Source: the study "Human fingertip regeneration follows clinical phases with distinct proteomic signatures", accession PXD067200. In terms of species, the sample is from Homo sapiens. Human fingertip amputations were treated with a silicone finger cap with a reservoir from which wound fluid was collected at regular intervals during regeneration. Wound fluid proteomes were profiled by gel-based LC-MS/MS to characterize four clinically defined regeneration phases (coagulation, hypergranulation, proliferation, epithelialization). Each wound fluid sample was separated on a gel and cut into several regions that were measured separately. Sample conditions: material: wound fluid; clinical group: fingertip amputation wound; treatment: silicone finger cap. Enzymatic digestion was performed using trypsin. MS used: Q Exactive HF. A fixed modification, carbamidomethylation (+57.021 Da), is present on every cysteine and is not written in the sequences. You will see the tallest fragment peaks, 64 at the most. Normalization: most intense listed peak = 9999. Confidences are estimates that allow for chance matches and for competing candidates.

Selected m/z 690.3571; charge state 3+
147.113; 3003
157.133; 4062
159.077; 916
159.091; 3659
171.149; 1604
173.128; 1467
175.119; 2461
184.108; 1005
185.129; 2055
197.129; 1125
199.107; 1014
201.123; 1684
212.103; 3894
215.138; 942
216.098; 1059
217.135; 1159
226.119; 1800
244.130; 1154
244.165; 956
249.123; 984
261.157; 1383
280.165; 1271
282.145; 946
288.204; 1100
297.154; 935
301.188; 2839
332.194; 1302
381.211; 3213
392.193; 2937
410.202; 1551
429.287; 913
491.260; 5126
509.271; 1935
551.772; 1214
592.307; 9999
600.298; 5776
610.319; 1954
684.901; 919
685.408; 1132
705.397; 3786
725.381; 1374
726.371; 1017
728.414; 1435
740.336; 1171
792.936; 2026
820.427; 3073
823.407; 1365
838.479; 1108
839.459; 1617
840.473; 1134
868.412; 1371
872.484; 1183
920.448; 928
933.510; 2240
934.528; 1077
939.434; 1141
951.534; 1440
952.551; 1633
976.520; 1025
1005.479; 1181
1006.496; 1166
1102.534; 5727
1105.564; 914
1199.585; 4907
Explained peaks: 147.113: y1; 173.128: internal TV-CO; 184.108: a2; 197.129: internal TL-H2O; 199.107: internal PT; 201.123: internal TV; 212.103: b2; 215.138: internal TL; 244.130: y2-NH3; 261.157: y2; 282.145: internal PPS; 332.194: y3; 392.193: b4-H2O; 410.202: b4; 491.260: b5-H2O; 509.271: b5; 551.772: y10++; 592.307: b6-H2O; 600.298: y11++; 610.319: b6; 705.397: b7-H2O; 1005.479: y9; 1102.534: y10; 1199.585: y11
Peptide matches:
1. [+26.0157]-ANPTVTLFPPSSEELQANK (90%)
Calculated mass: 2068.0477 Da | Share of listed intensity explained: 51% | Cleavages seen: 10 of 18 | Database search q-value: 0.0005 | Order not shown by the fragments: A1-N2, P3-T4, L7-F8, S11-Q16